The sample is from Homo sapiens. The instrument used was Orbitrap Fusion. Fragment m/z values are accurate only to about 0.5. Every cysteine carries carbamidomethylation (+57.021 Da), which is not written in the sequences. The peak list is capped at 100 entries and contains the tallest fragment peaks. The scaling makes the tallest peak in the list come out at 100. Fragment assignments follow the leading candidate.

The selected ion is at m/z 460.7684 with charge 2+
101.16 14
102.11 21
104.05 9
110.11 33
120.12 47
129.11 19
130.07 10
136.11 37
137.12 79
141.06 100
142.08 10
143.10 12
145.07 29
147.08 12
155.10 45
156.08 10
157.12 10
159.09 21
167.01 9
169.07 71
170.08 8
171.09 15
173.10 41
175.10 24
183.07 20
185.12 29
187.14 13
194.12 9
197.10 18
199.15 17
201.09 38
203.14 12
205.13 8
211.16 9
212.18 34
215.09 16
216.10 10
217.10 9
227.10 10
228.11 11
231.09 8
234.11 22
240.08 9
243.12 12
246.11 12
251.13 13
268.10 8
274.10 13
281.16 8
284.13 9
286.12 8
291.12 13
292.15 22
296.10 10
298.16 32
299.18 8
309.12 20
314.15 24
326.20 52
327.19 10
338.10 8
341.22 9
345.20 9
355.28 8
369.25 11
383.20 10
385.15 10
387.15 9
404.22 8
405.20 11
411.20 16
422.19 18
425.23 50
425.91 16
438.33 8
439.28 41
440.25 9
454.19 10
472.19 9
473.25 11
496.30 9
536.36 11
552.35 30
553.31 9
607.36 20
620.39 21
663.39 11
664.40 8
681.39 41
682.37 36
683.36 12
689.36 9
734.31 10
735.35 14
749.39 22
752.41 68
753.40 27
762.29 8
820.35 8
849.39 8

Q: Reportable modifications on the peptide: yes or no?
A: Yes; a heavy SILAC label on K9.

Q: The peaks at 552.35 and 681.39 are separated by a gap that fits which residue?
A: The distance between the peaks is 129.04, which fits the residue mass of glutamate (E), 129.04.

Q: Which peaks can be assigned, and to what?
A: {"155.10": "y1 +K[+8.0142]", "212.18": "y2 +G", "326.20": "y3 +N", "439.28": "y4 +L", "552.35": "y5 +I", "681.39": "y6 +E", "752.41": "y7 +A", "849.39": "y8 +P", "425.23": "y8 2+", "169.07": "b2 +AP", "240.08": "b3 +A", "369.25": "b4 +E", "137.12": "y1-H2O", "194.12": "y2-H2O", "309.12": "y3-NH3", "663.39": "y6-H2O", "749.39": "b8-NH3", "141.06": "a2", "341.22": "y6 2+ or a4", "440.25": "y4 13C", "553.31": "y5 13C", "753.40": "y7 13C"}

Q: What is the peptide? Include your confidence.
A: APAEILNGK[+8.0142]
Confidence: confident, 99%
Alternative assignments: nothing close

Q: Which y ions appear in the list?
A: y1, y2, y3, y4, y5, y6, y7 and y8.

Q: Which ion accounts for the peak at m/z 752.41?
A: The ion at m/z 752.41 is y7, corresponding to the last 7 residues (AEILNGK), charge 1+.